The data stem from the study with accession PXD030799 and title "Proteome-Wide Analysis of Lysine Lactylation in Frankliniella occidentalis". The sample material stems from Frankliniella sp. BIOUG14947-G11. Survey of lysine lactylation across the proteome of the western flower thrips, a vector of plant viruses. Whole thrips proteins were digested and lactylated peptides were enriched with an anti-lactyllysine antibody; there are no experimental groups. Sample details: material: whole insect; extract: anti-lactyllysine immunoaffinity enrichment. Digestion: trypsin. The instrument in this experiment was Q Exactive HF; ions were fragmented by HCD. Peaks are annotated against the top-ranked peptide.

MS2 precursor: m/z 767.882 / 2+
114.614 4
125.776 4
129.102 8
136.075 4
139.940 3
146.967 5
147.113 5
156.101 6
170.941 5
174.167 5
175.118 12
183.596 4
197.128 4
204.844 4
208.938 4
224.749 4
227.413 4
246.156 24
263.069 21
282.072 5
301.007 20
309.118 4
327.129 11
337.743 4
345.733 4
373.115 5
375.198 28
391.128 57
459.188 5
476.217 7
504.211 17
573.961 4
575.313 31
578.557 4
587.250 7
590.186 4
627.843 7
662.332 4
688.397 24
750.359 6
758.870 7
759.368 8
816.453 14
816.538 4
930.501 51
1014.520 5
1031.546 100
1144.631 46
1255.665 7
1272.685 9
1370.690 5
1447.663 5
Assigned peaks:
| m/z | ion |
|---|---|
| 175.12 | y1 |
| 246.16 | y2 |
| 375.20 | y3 |
| 575.31 | y4 |
| 688.40 | y5 |
| 816.45 | y6 |
| 930.50 | y7 |
| 1031.55 | y8 |
| 1144.63 | y9 |
| 1272.69 | y10 |
| 263.07 | b2 |
| 391.13 | b3 |
| 504.21 | b4 |
| 1014.52 | y8-NH3 |
| 1255.67 | y10-NH3 |
| 627.84 | y10-H2O^2+ |
| 1370.69 | y11-NH3 |
| 327.13 | b3-CH4SO |
| 373.12 | b3-H2O |
| 587.25 | b5-H2O |
| 476.22 | a4 |
| 758.87 | precursor-H2O^2+ |
| 759.37 | precursor-NH3^2+ |
Peptide: M[Oxidation]DQLTNQLK[Lactyl]EAR, probability 0.90
Molecular formula: C62H107N19O24S
Explained intensity: 78%
Bond coverage: 10 of 11
Precursor neutral mass: 1533.749 Da
Residues whose order the peaks leave open: M1-D2